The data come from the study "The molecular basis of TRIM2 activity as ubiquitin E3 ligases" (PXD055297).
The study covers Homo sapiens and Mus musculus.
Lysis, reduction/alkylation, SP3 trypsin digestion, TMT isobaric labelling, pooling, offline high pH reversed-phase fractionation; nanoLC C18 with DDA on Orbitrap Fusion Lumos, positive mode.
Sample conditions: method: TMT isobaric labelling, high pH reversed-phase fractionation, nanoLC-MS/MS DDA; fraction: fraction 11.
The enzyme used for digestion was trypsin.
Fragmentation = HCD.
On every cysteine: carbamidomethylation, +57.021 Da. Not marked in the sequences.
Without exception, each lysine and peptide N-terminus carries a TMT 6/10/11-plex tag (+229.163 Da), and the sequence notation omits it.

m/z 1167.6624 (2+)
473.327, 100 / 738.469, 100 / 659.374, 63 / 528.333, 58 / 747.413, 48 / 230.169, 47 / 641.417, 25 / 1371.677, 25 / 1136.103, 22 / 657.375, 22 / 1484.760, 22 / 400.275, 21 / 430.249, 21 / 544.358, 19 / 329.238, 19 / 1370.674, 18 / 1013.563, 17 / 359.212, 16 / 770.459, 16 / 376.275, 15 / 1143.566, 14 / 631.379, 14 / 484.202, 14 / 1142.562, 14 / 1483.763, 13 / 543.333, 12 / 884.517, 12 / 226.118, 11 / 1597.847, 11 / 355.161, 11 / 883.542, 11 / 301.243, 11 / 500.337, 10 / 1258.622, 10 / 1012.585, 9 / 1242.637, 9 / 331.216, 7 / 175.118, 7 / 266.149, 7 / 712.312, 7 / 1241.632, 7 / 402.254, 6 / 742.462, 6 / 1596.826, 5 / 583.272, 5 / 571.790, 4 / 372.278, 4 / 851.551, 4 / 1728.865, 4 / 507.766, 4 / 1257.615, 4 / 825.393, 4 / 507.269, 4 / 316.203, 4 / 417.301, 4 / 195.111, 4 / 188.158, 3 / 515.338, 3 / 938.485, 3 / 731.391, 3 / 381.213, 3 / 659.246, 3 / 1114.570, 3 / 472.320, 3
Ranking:
1. VAQMPQEEVELLPPAPK (prob. 99%)
Chemical formula: C100[13C]8H178N22[15N]2O30S | Error: +1.4 ppm | Intensity explained: 69% | Bonds covered: 13 of 16 | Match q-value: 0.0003 | Residues whose order the peaks leave open: P5-E8
Annotation:
* 195.111 = internal PP
* 226.118 = internal PQ
* 230.169 = tag ion
* 266.149 = internal PPA
* 301.243 = a1
* 329.238 = b1
* 355.161 = internal PQE
* 372.278 = a2
* 376.275 = y1
* 400.275 = b2
* 473.327 = y2
* 484.202 = internal PQEE
* 500.337 = a3
* 528.333 = b3
* 544.358 = y3
* 583.272 = internal PQEEV
* 631.379 = a4
* 641.417 = y4
* 659.374 = b4
* 712.312 = internal PQEEVE
* 738.469 = y5
* 851.551 = y6
* 1114.570 = a8
* 1142.562 = b8
* 1143.566 = b8 iso1
* 1241.632 = b9
* 1242.637 = b9 iso1
* 1370.674 = b10
* 1371.677 = b10 iso1
* 1483.763 = b11
* 1484.760 = b11 iso1